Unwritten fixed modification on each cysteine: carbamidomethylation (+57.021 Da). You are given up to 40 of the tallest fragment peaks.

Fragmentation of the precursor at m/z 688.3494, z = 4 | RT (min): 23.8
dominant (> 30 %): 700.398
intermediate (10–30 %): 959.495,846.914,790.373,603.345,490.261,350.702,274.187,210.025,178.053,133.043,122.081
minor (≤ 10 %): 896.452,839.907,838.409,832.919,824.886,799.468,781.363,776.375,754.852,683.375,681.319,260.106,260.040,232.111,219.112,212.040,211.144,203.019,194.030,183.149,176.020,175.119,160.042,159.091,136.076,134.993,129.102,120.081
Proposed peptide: IGTCQTKEDKEAFAIVCVPLSEVR
Reliability: probable, 90%
Next best: none close
Modified residues: only the fixed ones | Chemical formula: C118H196N32O39S2 | Monoisotopic mass: 2749.3779 Da | Error: -3.4 ppm | Share of listed intensity explained: 67% | Backbone bonds with an ion: 11 of 23 | From protein: Inositol 1,4,5-trisphosphate-gated calcium channel ITPR2 (Itpr2, Q9Z329) | Position in protein: 417-440 | Organism: Mus musculus
Ion assignments: [(120.081, "immonium F"), (133.043, "immonium C(cam)"), (175.119, "y1+"), (183.149, "internal PL-CO"), (211.144, "internal PL"), (219.112, "internal AF"), (232.111, "internal VC-CO"), (260.106, "internal VC"), (274.187, "y2+"), (350.702, "y6++"), (490.261, "y4+"), (603.345, "y5+"), (681.319, "b12++"), (683.375, "y6-NH3+"), (700.398, "y6+"), (754.852, "b13++"), (781.363, "b14-H2O++"), (790.373, "b14++"), (799.468, "y7+"), (838.409, "b15-NH3++"), (846.914, "b15++"), (896.452, "b16++"), (959.495, "y8+")]

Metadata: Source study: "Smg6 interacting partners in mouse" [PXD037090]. Sample species: Mus musculus. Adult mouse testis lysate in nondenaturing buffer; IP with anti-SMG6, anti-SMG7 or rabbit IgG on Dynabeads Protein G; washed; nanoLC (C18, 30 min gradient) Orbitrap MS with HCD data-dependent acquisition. The sample: material: testis lysate; treatment: immunoprecipitation with anti-SMG7. The protein sample was treated with trypsin for digestion. Fragmentation by HCD; spectra measured on LTQ Orbitrap Elite.